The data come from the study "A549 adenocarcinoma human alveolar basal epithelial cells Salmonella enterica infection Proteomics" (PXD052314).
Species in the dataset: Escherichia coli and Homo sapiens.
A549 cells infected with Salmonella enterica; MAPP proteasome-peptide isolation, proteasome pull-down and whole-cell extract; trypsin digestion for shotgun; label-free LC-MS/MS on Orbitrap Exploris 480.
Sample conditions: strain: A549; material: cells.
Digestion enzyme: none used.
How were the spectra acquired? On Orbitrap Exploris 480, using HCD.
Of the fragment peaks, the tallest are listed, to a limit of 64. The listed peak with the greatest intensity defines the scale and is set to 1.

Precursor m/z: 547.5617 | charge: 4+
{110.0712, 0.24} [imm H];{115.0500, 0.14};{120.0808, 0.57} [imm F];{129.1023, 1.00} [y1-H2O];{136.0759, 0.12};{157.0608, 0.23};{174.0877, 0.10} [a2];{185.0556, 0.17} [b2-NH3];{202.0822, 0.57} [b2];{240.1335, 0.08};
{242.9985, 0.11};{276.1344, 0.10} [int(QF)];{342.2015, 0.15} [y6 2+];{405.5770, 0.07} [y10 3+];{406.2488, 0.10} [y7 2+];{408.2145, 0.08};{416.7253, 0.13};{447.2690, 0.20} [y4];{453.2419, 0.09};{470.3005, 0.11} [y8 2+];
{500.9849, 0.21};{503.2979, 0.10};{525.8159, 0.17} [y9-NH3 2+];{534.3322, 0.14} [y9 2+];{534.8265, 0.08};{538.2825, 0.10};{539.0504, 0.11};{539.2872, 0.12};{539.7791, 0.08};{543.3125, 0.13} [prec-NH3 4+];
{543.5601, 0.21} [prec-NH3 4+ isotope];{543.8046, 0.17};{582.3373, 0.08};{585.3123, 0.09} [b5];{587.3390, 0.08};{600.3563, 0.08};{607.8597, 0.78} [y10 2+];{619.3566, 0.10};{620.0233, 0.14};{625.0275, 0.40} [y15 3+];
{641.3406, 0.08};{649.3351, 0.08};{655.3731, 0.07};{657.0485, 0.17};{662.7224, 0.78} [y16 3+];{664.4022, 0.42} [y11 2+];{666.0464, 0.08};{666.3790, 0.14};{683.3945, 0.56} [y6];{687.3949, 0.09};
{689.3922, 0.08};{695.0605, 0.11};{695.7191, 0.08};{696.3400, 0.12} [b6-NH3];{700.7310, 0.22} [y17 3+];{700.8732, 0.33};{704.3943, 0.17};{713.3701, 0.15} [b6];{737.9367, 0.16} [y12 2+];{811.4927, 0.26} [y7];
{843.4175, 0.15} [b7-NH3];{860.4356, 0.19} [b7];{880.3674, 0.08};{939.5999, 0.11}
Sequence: SNLNRQFLFQKKHVGRSK
Est. probability: 0.99
Close rivals: none
Modifications: none; Bond coverage: 12 of 17; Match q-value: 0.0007; Taxon: Homo sapiens; Measured neutral mass: 2186.218 Da